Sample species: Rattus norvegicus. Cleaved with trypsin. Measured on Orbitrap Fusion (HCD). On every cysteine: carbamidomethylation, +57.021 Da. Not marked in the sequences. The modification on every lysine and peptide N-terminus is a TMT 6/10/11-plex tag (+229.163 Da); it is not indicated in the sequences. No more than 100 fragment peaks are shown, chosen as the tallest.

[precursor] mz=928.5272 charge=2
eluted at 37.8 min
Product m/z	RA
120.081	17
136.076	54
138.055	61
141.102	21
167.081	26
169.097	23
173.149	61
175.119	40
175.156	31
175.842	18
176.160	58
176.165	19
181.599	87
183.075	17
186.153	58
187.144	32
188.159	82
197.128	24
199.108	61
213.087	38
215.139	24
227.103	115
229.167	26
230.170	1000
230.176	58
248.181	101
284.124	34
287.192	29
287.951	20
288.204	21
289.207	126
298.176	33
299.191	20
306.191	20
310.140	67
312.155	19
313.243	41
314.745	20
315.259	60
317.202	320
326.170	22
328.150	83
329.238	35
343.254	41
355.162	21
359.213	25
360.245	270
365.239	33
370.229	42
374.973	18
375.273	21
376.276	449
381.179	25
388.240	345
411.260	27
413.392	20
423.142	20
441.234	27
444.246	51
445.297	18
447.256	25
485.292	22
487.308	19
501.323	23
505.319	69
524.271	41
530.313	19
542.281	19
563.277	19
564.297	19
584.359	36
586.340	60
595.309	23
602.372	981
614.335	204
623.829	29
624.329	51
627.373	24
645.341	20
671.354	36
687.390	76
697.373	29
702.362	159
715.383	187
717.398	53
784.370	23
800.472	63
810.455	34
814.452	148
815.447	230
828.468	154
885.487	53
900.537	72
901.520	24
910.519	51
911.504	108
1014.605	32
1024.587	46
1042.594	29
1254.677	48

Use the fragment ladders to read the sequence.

The precursor at m/z 928.5272, charge 2+, has a neutral mass of 1855.040 Da.

y series, C-terminal residue first, counted from water plus a proton (19.018):
y1 376.276: +357.258 = K(+229.16)
y2 505.319: +129.043 = E
y3 602.372: +97.053 = P
y4 717.398: +115.026 = D
y5 814.452: +97.054 = P
What remains between the final y ion and the whole peptide (MH+)? 1041.60 = unidentified residues

The b series goes from the N-terminus, and its starting value is a proton (1.007):
b1 317.202: +316.195 = S with the terminal +229.16
b2 388.240: +71.038 = A
b3 485.292: +97.052 = P
b4 614.335: +129.043 = E
b5 715.383: +101.048 = T
b6 828.468: +113.085 = L/I
b8 1042.594: +214.126 = a gap that fits L/I + T (order open)
b10 1254.677: +212.083 = a gap that fits D + P (order open)
End of the b ladder to MH+ - H2O: 583.36 = unidentified residues

Together the steps give SAPETL<gap 214.126>PDPEK, with each open stretch written as its mass. Leu and Ile weigh the same, so both are written L.

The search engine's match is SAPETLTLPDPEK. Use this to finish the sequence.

TL accounts for the 214.126 gap (calc. 214.132).
Peptide mass: 1855.034 Da (calculated).

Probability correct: 99%
Peaks accounted for: 230.17 intact tag; 602.37 y3; 376.28 y1; 388.24 b2; 317.20 b1; 360.25 a2; 614.34 b4; 715.38 b5; 828.47 b6; 814.45 y5; 289.21 a1; 227.10 PE internal; 911.50 b7-H2O; 328.15 PET internal; 687.39 a5; 505.32 y2; 310.14 PDP internal; 800.47 a6; 199.11 PE-CO internal; 586.34 a4; 717.40 y4; 1254.68 b10; 1024.59 b8-H2O; 370.23 b2-H2O; 213.09 PD internal; 584.36 y3-H2O; 810.46 b6-H2O; 1014.61 a8; 187.14 TL-CO internal; 697.37 b5-H2O; 1042.59 b8; 441.23 PETL internal; 215.14 TL internal; 197.13 TL-H2O internal; 169.10 AP internal; 326.17 LPD internal; 485.29 b3; 141.10 AP-CO internal; 487.31 y2-H2O; 542.28 PETLT internal